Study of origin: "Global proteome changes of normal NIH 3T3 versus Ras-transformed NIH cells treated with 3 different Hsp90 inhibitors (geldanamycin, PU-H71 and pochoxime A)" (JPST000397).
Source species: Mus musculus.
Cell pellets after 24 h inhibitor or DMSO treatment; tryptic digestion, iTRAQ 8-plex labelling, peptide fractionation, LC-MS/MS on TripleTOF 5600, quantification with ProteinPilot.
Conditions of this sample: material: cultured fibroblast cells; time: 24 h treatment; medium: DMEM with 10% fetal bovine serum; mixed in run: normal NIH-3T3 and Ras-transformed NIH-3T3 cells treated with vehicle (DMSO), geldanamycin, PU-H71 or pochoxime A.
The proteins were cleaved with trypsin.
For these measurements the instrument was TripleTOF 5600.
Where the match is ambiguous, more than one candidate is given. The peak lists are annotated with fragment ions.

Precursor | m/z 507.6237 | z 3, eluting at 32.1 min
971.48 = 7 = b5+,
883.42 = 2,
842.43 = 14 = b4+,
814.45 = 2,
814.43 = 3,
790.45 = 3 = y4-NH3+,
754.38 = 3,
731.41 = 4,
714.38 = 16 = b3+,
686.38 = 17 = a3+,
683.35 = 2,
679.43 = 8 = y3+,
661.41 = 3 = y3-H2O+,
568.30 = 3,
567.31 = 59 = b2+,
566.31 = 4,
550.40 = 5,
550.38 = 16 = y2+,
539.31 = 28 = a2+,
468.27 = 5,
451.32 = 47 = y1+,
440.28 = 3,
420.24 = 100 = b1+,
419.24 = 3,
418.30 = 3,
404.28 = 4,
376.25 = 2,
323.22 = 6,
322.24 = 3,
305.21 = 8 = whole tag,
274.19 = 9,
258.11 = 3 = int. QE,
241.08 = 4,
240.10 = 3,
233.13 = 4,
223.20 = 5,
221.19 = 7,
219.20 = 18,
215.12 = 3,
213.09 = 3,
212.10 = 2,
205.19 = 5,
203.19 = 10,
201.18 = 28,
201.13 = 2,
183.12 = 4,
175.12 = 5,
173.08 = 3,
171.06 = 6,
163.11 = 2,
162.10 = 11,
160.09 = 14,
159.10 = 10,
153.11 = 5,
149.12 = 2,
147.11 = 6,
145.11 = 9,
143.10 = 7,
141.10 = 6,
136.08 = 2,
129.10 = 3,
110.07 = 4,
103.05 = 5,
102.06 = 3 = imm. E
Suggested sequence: [+304.2054]-DFFQEVK[+304.2054], secure
PTMs: an iTRAQ 8-plex tag on the N-terminus and an iTRAQ 8-plex tag on K7 | Elemental formula: C57[13C]14H109N15[15N]2O19 | Theoretical neutral mass: 1519.8496 Da | Precursor mass error: -0.2 ppm | Matched intensity: 55% | Bonds covered: 6 of 6 | From protein: Thioredoxin domain-containing protein 9 (Txndc9, Q9CQ79) | Position in protein: 81-87 | Measured neutral mass: 1519.849 Da